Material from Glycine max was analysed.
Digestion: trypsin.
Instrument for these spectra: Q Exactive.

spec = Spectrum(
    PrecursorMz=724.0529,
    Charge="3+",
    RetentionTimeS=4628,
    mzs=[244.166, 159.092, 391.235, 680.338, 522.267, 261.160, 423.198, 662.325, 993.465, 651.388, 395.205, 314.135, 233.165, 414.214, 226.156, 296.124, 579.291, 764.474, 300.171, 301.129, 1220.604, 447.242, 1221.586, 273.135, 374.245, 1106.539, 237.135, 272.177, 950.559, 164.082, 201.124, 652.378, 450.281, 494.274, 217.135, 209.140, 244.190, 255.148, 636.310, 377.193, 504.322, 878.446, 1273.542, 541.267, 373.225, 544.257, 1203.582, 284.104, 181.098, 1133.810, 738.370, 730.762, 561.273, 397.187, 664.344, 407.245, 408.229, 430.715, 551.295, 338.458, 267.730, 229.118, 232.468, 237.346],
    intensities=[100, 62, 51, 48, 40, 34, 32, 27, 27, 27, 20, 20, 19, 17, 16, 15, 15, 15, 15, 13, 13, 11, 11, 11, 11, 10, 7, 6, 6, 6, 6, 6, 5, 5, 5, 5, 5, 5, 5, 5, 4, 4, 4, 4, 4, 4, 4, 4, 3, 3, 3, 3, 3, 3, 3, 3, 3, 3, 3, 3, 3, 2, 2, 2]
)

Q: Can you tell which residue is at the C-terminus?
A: Lysine (K)

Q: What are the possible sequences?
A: N[+0.9840]GLHVGTPTDLNWLFIFPK
Est. probability: 0.95

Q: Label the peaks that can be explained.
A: {"immonium W": 159.092, "int(DL-CO)": 201.124, "int(HV-CO)": 209.140, "y2-H2O": 226.156, "int(DL)": 229.118, "int(LF-CO)": 233.165, "int(HV)": 237.135, "y2": 244.166, "int(LF)": 261.160, "int(WL-CO)": 272.177, "int(NW-CO)": 273.135, "int(PTD-H2O)": 296.124, "int(WL)": 300.171, "int(NW)": 301.129, "int(PTD)": 314.135, "y3-H2O": 373.225, "int(LFI)": 374.245, "y3": 391.235, "a4": 395.205, "int(GLHV)": 407.245, "int(FIF)": 408.229, "int(LNW)": 414.214, "b4": 423.198, "b9-H2O²⁺": 430.715, "int(WLF)": 447.242, "a5": 494.274, "y4": 504.322, "b5": 522.267, "int(PTDLN)": 541.267, "a6": 551.295, "b6-H2O": 561.273, "b6": 579.291, "y5": 651.388, "b7-H2O": 662.325, "b7": 680.338, "y6": 764.474, "b9": 878.446, "y7": 950.559, "b10": 993.465, "b11": 1106.539, "b12-NH3": 1203.582, "b12": 1220.604}

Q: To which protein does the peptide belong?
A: Beta-glucosidase (C6T8A2), residues 62 to 80.

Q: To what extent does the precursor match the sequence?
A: The computed m/z is 724.0492; the error is therefore +5.1 ppm.

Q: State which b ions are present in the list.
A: b4, b5, b6, b7, b9, b10, b11 and b12.

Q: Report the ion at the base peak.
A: At m/z 244.166: y2, corresponding to the last 2 residues (PK), charge 1+.